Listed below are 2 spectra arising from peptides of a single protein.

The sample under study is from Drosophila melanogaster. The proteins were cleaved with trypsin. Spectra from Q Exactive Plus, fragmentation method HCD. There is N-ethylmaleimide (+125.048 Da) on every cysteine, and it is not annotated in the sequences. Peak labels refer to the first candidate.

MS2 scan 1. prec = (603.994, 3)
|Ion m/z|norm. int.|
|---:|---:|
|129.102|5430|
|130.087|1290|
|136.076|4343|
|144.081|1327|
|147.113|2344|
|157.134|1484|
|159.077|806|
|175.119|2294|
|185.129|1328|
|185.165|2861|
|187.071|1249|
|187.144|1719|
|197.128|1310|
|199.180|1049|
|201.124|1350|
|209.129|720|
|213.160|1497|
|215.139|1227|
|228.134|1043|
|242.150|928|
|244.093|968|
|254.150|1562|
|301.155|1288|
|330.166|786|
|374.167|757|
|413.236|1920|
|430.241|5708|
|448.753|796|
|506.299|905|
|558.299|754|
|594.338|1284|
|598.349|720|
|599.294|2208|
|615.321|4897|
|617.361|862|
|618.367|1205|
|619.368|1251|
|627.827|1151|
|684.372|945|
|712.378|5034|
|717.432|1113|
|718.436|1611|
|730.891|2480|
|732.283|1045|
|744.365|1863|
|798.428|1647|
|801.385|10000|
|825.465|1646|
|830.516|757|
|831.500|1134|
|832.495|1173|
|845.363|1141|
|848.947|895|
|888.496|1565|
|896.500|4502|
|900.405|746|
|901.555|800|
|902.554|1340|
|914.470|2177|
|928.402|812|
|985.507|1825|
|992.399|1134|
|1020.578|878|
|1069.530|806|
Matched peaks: 175.12 y1 +R; 430.24 y4 +PTG; 558.30 y5 +Q; 615.32 y6 +G; 744.37 y7 +E; 801.39 y8 +G; 914.47 y9 +L; 985.51 y10 +A; 599.29 b5; 712.38 b6 +L; 825.47 b7 +L; 413.24 b7^2; 896.50 b8 +A; 448.75 b8^2; 157.13 internal LA-CO; 159.08 internal TG; 185.13 internal LA; 187.07 internal GE; 242.15 internal QL; 244.09 internal GEG
Peptide: VHSFQLLALGEGQPTGR
Est. probability: 99%

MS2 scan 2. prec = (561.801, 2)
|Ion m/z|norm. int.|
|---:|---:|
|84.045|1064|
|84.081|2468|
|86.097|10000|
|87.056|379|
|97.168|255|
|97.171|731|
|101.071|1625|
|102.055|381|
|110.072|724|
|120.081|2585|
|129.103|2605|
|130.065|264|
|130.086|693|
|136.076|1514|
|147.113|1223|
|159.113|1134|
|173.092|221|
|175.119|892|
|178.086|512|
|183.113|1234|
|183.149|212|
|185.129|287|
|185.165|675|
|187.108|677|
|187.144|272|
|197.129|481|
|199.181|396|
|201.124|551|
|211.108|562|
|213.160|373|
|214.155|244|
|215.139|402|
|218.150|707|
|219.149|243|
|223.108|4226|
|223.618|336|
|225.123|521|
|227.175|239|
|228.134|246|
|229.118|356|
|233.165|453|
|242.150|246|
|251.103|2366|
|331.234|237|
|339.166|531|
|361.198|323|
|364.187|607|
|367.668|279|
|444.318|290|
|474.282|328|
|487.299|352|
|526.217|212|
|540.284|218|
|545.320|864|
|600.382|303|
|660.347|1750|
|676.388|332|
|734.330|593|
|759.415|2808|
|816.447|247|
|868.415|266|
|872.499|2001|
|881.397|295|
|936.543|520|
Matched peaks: 175.12 y1 +R; 361.20 y2 +W; 474.28 y3 +L; 545.32 y4 +A; 660.35 y5 +D; 759.42 y6 +V; 872.50 y7 +I; 251.10 b2 +SY; 364.19 b3 +I; 223.11 a2; 185.13 internal AL; 185.17 internal IV-CO; 213.16 internal IV; 86.10 imm(L/I); 136.08 imm(Y)
Peptide: SYIVDALWR
Est. probability: 99%

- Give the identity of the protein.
  Lysosomal-trafficking regulator (mv, Q9W060).